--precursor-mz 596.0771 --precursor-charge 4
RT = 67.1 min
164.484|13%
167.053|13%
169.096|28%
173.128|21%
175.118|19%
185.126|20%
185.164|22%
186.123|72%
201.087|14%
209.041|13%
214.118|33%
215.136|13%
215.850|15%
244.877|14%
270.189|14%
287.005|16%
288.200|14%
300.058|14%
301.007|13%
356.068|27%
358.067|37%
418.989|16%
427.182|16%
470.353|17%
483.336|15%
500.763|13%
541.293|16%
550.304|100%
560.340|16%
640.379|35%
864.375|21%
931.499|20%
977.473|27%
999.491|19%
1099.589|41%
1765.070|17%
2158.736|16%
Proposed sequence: IRQLETEEALVPAEEIKDAVK
Probability: 90%
Molecular formula: C104H177N27O36 | Calculated monoisotopic mass: 2380.2850 Da | Bond coverage: 6 of 20 | From protein: RNA polymerase sigma factor SigA (rpoD, A0A0K2G9K6) | Location: 334-354 | Observed mass: 2380.279 Da | Residues whose order the peaks leave open: I1-R2, Q3-E5, T6-E8, A9-V11, P12-A13, E14-I16, K17-K21
Marked peaks:
550.304: y10++
1099.589: y10+
640.379: b5+
931.499: y8+
999.491: b8+
541.293: y10-H2O++
560.340: y5+
270.189: b2+

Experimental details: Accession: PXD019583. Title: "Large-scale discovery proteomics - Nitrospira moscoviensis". The sample under study is from Nitrospira moscoviensis. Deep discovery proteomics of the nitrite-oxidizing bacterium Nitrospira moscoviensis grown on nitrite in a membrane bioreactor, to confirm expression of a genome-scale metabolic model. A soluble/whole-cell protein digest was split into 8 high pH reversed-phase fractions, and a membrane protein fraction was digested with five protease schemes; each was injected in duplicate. Experimental condition: run type: fraction series; strain: M-1; genome: NZ_CP011801.1; material: cells; medium: NOB mineral salts medium with nitrite; setting: membrane bioreactor, steady state; extract: soluble protein fraction, high pH reversed-phase fractionated; fraction: high pH fraction 8. Digestion was done with trypsin. What were the spectra measured on? Q Exactive.